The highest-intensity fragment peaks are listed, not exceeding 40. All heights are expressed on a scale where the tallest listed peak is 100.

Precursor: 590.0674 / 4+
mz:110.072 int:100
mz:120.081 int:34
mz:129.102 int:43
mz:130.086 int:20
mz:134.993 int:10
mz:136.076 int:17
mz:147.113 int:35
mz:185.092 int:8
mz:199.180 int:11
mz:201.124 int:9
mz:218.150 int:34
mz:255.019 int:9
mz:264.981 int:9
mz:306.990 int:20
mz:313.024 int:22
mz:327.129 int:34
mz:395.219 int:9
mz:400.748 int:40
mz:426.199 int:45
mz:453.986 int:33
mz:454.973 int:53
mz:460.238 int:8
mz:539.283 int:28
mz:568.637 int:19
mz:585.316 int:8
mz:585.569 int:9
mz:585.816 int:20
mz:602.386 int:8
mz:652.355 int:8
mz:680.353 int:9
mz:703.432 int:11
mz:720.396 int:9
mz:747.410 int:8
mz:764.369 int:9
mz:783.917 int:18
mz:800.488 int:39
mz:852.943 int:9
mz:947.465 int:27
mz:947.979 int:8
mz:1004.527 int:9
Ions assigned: 147.113 is y1 +K | 218.150 is y2 +A | 602.386 is y6 | 703.432 is y7 +T | 800.488 is y8 +P | 400.748 is y8 2+ | 783.917 is y14 2+ | 568.637 is y15 3+ +H | 129.102 is y1-H2O | 130.086 is y1-NH3 | 201.124 is y2-NH3 | 110.072 is imm. H
Likeliest peptide: [Acetyl]-DGNVLLHEMQIQHPTASLIAK, 0.90
Modified residues: acetylation on the N-terminus; Chemical formula: C103H169N29O32S; Bonds covered: 7 of 20; From protein: T-complex protein 1 subunit zeta (CCT6A, P40227); Taxon: Homo sapiens; Observed mass: 2356.240 Da

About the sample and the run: In terms of species, the sample is from Homo sapiens. The enzyme used for digestion was trypsin. MS/MS fragmentation: HCD.